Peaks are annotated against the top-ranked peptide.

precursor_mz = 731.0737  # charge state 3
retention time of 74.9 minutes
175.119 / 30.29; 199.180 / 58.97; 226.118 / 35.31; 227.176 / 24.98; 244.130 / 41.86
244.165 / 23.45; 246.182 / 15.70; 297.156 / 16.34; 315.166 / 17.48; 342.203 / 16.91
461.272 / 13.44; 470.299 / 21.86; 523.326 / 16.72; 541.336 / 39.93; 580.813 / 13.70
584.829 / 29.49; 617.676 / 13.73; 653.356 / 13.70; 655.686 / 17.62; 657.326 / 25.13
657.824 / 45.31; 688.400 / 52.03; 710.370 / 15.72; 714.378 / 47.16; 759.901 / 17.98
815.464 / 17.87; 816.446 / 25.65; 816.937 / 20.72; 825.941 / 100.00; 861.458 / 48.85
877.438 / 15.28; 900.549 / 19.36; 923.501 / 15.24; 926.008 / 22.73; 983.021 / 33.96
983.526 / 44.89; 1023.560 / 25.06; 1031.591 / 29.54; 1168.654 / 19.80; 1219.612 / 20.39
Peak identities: y14^2+ = 825.941 | a2 = 199.180 | y15^2+ = 861.458 | y17^2+ isotope = 983.526 | int DK = 244.130 | b5 = 541.336 | y17^2+ = 983.021 | y9 = 1031.591 | y10^2+ = 584.829 | b14^2+ = 816.446 | b9 = 1023.560 | b2 = 227.176 | b4 = 470.299 | y14-18^2+ = 816.937 | y10 = 1168.654 | y8 = 900.549 | b13^2+ = 759.901 | y17^3+ = 655.686 | int DKA = 315.166 | b3 = 342.203 | b5-18 = 523.326 | b12^2+ = 710.370 | y2 = 246.182 | b10^2+ = 580.813 | y11^2+ = 653.356 | y4 = 461.272
What it could be:
  LLDKAPTFHHMQVLVNTVK (prob. 99%)
Matched intensity: 66%
Backbone bonds with an ion: 13 of 18
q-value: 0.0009
Protein match: Vitellogenin (NEMVEDRAFT_v1g205229, A7S177)
Protein's organism: Nematostella vectensis
Observed mass: 2190.199 Da
Cleavage: one end was not made by the enzyme

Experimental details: The sample under study is from Nematostella vectensis. Proteolysis was carried out with trypsin. For these measurements the instrument was Q Exactive and fragmentation was done by HCD.